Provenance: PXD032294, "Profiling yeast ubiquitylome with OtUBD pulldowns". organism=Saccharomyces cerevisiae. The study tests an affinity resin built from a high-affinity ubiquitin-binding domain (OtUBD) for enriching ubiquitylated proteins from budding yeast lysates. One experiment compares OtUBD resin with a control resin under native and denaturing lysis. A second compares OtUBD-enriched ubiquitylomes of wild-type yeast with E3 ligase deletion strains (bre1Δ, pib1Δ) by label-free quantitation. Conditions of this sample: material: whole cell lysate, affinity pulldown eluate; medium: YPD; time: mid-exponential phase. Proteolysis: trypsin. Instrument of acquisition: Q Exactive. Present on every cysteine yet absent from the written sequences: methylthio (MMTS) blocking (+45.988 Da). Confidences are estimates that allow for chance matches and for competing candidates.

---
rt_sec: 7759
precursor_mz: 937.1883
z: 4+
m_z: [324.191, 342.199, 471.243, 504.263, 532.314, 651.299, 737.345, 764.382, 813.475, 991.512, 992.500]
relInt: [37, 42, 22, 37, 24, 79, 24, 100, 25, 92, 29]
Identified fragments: 504.263 [y4], 651.299 [y5 +M[Oxidation]], 764.382 [y6 +L], 991.512 [y8 +NL], 342.199 [b3 +EVI], 471.243 [b4 +E], 324.191 [b3-H2O]
Hits:
  EVIEPYGFYAHAGHSYSSTSINDTQNLLM[Oxidation]EEVK (confidence 0.60)